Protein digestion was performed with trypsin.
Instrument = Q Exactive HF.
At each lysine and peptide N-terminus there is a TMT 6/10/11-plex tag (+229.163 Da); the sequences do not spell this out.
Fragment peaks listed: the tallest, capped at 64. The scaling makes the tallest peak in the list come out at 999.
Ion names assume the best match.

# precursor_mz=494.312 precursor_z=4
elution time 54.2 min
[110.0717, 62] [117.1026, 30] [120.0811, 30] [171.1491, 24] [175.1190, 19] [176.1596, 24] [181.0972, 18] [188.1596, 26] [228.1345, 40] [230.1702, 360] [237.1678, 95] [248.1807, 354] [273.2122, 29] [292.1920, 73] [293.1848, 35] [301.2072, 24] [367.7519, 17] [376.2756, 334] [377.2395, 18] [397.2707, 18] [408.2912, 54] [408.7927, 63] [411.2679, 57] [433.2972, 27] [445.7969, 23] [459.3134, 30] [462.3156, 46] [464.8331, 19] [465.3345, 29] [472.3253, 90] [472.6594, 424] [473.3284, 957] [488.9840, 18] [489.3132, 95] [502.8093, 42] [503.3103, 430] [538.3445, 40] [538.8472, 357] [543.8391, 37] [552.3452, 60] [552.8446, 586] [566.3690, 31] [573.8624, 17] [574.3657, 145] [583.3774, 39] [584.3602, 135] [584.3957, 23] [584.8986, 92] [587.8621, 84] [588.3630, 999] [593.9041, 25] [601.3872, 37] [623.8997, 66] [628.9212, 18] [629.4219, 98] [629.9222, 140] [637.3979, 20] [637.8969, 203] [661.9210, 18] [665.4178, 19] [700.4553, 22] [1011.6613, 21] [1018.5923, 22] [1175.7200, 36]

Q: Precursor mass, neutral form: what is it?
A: The expression (m/z − 1.00728) × 4 evaluates to 1973.219 Da.

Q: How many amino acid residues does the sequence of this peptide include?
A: 12 amino acid residues.

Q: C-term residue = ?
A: Lysine, written K.

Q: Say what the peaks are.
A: {"Imm-F": 120.0811, "internal VQ": 228.1345, "whole tag": 230.1702, "y2++": 237.1678, "b2++": 367.7519, "y1": 376.2756, "b1": 377.2395, "b3++": 411.2679, "y2": 473.3284, "b5++": 503.3103, "b6-H2O++": 543.8391, "b6++": 552.8446, "y3-H2O": 583.3774, "y3-NH3": 584.3602, "b7++": 588.3630, "y3": 601.3872, "b8++": 637.8969, "y4": 700.4553, "b7": 1175.7200}

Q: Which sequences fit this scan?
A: FKSPSVAVVQPK (very high, 99%)

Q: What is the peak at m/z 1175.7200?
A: The m/z 1175.7200 peak is b7, meaning the first 7 residues (FKSPSVA), charge 1+.

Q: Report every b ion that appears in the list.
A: b1, b2, b3, b5, b6, b7 and b8.

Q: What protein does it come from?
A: Solute carrier family 25 member 12 (SLC25A12, F6Z6J3), residues 674 to 685; it is shared, with other genes numbering 1.

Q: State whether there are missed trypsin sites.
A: The peptide has 1, after K2.